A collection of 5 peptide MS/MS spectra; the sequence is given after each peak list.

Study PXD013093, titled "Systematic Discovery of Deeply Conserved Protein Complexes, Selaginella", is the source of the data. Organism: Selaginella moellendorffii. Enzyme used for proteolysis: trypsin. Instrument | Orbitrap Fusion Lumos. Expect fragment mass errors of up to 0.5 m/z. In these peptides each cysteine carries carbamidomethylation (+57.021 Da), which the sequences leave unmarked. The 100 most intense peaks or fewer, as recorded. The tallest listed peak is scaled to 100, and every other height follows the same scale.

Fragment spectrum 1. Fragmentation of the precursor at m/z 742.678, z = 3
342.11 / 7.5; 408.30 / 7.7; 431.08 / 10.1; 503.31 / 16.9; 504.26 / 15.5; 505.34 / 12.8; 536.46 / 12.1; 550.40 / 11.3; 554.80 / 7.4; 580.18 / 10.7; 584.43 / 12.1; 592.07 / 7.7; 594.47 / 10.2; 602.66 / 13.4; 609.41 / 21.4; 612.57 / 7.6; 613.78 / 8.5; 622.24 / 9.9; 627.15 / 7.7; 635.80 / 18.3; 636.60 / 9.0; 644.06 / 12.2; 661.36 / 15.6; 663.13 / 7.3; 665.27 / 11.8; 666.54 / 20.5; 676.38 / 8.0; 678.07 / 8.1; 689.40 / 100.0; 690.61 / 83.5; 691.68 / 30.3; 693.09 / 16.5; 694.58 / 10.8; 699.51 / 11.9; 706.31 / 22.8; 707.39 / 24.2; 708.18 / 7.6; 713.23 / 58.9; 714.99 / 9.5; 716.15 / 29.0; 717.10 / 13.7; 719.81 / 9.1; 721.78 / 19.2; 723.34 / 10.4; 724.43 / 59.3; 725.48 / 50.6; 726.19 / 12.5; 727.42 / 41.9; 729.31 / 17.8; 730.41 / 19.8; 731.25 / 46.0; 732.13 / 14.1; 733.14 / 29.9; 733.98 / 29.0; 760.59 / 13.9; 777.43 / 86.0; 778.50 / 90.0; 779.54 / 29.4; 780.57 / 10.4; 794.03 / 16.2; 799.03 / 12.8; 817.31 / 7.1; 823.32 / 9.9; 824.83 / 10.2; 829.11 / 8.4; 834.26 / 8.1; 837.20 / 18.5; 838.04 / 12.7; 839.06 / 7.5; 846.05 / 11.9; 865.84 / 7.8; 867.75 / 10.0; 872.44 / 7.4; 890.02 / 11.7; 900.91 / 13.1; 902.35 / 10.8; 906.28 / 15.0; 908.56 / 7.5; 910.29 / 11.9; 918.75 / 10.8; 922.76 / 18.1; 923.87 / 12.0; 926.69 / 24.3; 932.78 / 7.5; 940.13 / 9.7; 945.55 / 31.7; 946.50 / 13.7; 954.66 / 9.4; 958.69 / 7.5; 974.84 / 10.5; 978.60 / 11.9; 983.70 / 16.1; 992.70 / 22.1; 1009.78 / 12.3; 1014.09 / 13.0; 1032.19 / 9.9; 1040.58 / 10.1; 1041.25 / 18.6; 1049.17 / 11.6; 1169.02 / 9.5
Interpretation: HGM[Oxidation]ELFSQGDVSGSLEQFNK (confident)
Modified residues: oxidation on M3 | Elemental formula: C95H144N26O34S | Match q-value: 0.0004 | Order not shown by the fragments: H1-M3, E4-F6, S7-G9, S12-S14
Ion assignments: 342.11 b3+ | 408.30 y3+ | 536.46 y4+ | 554.80 y10++ | 609.41 b11++ | 612.57 y11++ | 665.27 y5+ | 713.23 b6-H2O+ | 731.25 b6+ | 732.13 b6+ iso1 | 778.50 y6+ | 779.54 y6+ iso1 | 846.05 b16++ | 983.70 b18++ | 1040.58 b19++

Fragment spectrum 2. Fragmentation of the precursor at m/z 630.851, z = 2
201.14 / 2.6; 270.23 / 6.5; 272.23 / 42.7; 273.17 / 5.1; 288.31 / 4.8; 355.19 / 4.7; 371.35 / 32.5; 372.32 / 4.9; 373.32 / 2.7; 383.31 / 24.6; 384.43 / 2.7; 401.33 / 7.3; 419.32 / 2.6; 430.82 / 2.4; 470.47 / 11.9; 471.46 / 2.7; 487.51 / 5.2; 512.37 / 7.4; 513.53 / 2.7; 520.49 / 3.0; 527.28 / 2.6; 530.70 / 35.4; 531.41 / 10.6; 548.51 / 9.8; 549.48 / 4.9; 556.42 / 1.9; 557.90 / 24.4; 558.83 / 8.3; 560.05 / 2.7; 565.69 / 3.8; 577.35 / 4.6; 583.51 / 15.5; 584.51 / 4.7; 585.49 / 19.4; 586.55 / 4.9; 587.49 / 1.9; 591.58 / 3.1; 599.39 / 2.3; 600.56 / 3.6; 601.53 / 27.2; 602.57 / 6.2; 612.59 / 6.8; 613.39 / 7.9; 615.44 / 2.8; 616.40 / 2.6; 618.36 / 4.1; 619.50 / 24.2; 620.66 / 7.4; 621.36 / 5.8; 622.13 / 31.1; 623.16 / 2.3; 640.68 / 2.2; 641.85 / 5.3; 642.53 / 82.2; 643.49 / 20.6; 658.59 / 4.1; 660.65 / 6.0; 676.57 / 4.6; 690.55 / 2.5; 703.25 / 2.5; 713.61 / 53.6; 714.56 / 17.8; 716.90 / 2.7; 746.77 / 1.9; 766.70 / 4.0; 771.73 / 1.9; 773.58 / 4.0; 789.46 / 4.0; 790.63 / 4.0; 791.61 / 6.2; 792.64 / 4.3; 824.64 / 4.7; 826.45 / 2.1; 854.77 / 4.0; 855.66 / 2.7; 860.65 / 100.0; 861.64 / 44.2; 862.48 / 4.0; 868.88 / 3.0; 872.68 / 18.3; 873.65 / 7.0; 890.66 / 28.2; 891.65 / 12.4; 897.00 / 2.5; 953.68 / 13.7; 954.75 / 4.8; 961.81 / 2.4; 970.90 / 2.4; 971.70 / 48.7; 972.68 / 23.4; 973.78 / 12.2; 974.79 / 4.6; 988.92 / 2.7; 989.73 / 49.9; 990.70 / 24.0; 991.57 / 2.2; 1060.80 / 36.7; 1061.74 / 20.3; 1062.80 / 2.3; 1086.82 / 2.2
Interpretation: SISIFAGDVVPR (confident)
Modified residues: none | Elemental formula: C57H93N15O17 | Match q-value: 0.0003 | Order not shown by the fragments: S1-I2
Ion assignments: 270.23 b3-H2O+ | 272.23 y2+ | 288.31 b3+ | 371.35 y3+ | 372.32 y3+ iso1 | 383.31 b4-H2O+ | 384.43 b4-H2O+ iso1 | 401.33 b4+ | 470.47 y4+ | 471.46 y4+ iso1 | 520.49 a5+ | 548.51 b5+ | 585.49 y5+ | 586.55 y5+ iso1 | 601.53 b6-H2O+ | 602.57 b6-H2O+ iso1 | 619.50 b6+ | 620.66 b6+ iso1 | 622.13 parent-H2O++ | 642.53 y6+ | 643.49 y6+ iso1 | 658.59 b7-H2O+ | 676.57 b7+ | 713.61 y7+ | 714.56 y7+ iso1 | 773.58 b8-H2O+ | 791.61 b8+ | 860.65 y8+ | 861.64 y8+ iso1 | 872.68 b9-H2O+ | 873.65 b9-H2O+ iso1 | 890.66 b9+ | 891.65 b9+ iso1 | 971.70 b10-H2O+ | 972.68 b10-H2O+ iso1 | 989.73 b10+ | 990.70 b10+ iso1 | 1060.80 y10+ | 1061.74 y10+ iso1 | 1086.82 b11+

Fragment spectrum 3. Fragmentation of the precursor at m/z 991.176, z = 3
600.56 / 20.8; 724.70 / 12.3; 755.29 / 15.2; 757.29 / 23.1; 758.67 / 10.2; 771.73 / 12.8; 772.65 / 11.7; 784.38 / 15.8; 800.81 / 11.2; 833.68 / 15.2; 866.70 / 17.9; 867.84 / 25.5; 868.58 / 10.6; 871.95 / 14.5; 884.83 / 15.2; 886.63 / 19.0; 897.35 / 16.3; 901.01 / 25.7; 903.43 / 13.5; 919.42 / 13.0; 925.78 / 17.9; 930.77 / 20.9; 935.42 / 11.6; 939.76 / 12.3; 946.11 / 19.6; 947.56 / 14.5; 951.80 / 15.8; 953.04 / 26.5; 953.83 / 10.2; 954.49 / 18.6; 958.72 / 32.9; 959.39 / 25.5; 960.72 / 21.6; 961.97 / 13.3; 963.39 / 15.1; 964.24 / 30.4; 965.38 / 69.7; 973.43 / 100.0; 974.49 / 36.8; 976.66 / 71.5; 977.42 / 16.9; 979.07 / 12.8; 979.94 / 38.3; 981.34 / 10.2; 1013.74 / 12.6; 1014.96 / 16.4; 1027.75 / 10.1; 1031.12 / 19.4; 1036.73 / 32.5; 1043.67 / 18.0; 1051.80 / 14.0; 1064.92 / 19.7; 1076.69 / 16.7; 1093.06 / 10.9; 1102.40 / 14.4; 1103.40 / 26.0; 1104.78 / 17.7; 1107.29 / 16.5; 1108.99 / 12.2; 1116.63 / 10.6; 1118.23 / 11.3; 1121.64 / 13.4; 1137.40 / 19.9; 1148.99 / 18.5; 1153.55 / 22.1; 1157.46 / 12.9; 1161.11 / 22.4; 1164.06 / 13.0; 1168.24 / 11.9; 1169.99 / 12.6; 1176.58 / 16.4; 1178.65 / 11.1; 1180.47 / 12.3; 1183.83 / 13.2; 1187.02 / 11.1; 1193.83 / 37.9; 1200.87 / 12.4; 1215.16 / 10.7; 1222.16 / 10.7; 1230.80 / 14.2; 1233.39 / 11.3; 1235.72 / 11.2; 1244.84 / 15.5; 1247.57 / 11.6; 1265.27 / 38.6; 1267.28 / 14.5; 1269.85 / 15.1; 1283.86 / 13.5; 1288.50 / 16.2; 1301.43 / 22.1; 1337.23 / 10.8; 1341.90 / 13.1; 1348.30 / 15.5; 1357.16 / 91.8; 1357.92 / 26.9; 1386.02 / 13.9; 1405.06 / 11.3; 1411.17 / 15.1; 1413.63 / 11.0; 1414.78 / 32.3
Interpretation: QILSHAFDVEEQIVDSM[Oxidation]LEGNGVAIIK (probable)
Modified residues: oxidation on M17 | Elemental formula: C130H211N33O44S | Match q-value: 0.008 | Order not shown by the fragments: Q1-V9, Q12-S16, M17-L18, G20-N21, G22-I25, I26-K27
Ion assignments: 771.73 y8+ | 901.01 y9+ | 981.34 y18++ | 1036.73 b18++ | 1161.11 y11+ | 1187.02 b21++ | 1269.85 b11+ | 1357.16 b25++ | 1413.63 b26++ or y26-H2O++

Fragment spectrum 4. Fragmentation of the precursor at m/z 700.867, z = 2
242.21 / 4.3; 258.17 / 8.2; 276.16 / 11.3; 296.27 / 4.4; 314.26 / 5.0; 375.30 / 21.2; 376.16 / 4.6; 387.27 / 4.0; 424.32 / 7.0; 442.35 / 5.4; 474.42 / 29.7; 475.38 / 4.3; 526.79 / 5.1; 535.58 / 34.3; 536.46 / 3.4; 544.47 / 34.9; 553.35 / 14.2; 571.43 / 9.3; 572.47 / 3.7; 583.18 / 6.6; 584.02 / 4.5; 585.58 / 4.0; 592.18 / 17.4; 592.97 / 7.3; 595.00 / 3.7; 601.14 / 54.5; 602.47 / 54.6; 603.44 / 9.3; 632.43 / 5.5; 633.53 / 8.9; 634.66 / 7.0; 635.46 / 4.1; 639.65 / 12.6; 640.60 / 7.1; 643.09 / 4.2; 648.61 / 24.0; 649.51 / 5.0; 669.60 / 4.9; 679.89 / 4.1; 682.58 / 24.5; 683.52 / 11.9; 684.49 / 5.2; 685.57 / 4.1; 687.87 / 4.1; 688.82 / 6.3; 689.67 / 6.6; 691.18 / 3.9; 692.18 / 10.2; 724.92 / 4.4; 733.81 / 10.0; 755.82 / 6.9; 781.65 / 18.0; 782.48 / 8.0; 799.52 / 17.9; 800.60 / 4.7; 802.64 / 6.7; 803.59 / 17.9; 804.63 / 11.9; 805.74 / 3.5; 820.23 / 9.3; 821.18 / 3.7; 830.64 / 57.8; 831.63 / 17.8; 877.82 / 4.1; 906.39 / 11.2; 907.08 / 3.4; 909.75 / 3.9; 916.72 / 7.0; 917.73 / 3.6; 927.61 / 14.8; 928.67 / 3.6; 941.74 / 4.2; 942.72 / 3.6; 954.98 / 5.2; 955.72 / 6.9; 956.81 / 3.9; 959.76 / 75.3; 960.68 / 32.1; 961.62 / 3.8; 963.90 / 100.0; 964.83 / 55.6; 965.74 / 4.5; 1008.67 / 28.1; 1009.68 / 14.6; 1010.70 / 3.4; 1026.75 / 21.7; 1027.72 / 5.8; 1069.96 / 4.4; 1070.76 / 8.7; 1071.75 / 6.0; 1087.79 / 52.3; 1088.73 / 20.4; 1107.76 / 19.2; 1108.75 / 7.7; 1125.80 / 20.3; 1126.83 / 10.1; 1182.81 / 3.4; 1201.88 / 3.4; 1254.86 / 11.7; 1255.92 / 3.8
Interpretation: EAIQEEVQVVEK (confident)
Modified residues: none | Elemental formula: C60H101N15O23 | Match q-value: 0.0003 | Order not shown by the fragments: E1-A2, E6-V7, E11-K12
Ion assignments: 296.27 b3-H2O+ | 314.26 b3+ | 375.30 y3+ | 376.16 y3+ iso1 | 424.32 b4-H2O+ | 442.35 b4+ | 474.42 y4+ | 475.38 y4+ iso1 | 535.58 y9-H2O++ | 544.47 y9++ | 553.35 b5-H2O+ | 571.43 b5+ | 572.47 b5+ iso1 | 585.58 y5-NH3+ | 601.14 y10++ | 602.47 y5+ | 603.44 y5+ iso1 | 692.18 parent-H2O++ | 799.52 b7+ | 800.60 b7+ iso1 | 830.64 y7+ | 831.63 y7+ iso1 | 927.61 b8+ | 928.67 b8+ iso1 | 941.74 y8-H2O+ | 959.76 y8+ | 960.68 y8+ iso1 | 1008.67 b9-H2O+ | 1026.75 b9+ | 1027.72 b9+ iso1 | 1070.76 y9-NH3+ | 1071.75 y9-NH3+ iso1 | 1087.79 y9+ | 1088.73 y9+ iso1 | 1107.76 b10-H2O+ | 1125.80 b10+ | 1126.83 b10+ iso1 | 1182.81 y10-H2O+ | 1254.86 b11+ or y11-NH3+

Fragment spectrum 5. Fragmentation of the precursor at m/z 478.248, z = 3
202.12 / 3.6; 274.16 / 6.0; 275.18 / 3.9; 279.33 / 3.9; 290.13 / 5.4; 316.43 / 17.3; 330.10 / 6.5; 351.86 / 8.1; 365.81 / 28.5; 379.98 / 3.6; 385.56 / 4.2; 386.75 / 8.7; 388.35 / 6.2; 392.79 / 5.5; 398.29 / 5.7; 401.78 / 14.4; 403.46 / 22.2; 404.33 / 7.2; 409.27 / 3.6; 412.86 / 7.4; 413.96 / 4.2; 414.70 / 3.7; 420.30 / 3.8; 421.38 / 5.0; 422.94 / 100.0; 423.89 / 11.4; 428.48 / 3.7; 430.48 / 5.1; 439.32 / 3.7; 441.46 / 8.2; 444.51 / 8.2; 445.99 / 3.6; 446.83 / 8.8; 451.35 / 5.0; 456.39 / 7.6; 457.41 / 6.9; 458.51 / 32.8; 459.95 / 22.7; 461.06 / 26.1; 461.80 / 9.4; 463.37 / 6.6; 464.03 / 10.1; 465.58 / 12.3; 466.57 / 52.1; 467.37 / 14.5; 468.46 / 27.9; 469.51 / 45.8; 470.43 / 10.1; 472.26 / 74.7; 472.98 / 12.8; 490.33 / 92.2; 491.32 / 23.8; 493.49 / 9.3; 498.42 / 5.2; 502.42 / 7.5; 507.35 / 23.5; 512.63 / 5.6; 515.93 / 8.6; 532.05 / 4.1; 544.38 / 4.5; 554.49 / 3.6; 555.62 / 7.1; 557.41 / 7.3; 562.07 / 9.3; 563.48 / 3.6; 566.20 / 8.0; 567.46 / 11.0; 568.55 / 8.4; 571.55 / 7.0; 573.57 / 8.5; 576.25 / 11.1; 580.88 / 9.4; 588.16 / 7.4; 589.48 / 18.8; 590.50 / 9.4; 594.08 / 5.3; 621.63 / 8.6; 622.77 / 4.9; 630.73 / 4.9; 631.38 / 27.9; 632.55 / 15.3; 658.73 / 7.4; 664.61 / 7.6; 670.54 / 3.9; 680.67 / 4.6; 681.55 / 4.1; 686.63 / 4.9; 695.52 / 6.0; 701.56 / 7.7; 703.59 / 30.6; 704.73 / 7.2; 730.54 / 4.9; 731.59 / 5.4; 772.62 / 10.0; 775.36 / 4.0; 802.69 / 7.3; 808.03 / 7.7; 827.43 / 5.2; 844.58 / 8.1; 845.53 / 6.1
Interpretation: HHQVEVNVSIDR (confident)
Modified residues: none | Elemental formula: C60H97N21O20 | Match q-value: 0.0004 | Order not shown by the fragments: H1-V4, S9-R12
Ion assignments: 316.43 b5++ | 365.81 b6++ | 401.78 y7++ | 403.46 y3+ or b3+ | 422.94 b7++ | 466.57 y8++ | 490.33 y4+ | 491.32 y4+ iso1 | 502.42 b4+ | 515.93 b9++ or y9++ | 589.48 y5+ | 590.50 y5+ iso1 | 631.38 b5+ | 632.55 b5+ iso1 | 703.59 y6+ | 704.73 y6+ iso1 | 730.54 b6+ | 802.69 y7+ | 844.58 b7+